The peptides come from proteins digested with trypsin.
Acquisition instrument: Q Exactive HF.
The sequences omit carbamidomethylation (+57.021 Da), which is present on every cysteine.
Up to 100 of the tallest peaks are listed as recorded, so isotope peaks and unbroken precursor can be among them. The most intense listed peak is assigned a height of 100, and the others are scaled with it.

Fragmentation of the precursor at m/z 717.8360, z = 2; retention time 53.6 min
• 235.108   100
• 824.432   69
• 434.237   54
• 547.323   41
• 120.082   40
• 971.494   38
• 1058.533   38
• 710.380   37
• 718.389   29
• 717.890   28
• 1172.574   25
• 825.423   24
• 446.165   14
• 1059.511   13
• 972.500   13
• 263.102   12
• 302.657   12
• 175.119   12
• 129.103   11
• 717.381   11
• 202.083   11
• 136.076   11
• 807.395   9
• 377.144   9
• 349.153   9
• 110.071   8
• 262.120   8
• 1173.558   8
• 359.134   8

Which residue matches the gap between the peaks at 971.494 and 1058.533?
With a residue mass of 87.032, serine (S) matches the gap of 87.039.

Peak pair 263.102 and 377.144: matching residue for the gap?
Taking the difference yields 114.042, in agreement with asparagine (N), residue mass 114.043.

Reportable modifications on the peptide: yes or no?
None.

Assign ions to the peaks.
175.12 y1 +R
434.24 y4 +GTT
547.32 y5 +L
710.38 y6 +Y
824.43 y7 +N
971.49 y8 +F
1058.53 y9 +S
1172.57 y10 +N
263.10 b2 +DF
377.14 b3 +N
807.40 y7-17
359.13 b3-18
446.17 b4-18
235.11 a2
349.15 a3
202.08 int NS
262.12 int FN
120.08 immonium F
136.08 immonium Y
972.50 y8 13C

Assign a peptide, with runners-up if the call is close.
DFNSFNYLGTTR
Confidence in the match: almost certain

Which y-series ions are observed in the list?
y1, y4, y5, y6, y7, y8, y9 and y10.

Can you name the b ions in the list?
b2 and b3.